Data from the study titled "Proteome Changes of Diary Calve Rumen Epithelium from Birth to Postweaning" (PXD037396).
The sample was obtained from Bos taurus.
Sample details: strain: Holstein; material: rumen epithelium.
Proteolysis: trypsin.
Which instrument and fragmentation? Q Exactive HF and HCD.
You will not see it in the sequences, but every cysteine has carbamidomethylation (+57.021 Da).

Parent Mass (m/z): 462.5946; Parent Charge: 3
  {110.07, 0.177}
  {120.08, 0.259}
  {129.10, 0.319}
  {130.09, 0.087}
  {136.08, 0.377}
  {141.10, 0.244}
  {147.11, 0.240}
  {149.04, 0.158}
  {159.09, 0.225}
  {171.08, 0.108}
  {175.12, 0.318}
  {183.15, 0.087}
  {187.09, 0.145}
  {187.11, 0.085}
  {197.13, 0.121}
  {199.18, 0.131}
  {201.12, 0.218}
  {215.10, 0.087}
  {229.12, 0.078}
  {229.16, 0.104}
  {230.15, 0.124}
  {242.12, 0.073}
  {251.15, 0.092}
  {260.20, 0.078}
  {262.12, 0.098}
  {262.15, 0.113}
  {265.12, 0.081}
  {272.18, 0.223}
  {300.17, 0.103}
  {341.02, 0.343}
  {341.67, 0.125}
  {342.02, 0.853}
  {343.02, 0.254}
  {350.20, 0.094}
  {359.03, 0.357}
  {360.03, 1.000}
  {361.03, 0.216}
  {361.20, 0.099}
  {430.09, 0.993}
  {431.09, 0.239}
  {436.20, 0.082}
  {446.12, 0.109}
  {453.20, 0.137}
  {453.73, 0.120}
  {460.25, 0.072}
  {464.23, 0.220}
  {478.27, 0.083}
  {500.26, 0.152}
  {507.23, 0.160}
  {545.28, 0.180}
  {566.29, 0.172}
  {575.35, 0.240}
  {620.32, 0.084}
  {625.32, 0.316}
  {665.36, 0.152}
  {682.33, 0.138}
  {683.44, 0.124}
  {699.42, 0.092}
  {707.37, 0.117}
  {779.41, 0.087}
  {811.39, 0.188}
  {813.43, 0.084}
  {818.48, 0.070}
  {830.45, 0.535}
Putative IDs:
1. LHSVCTLSTVLR (50%)
2. WARSPASQAGKVK (10%)
Precursor neutral mass: 1384.762 Da
Assigned peaks (top candidate):
m/z 110.07: immonium H
m/z 175.12: y1
m/z 251.15: b2
m/z 500.26: b9++
m/z 575.35: y5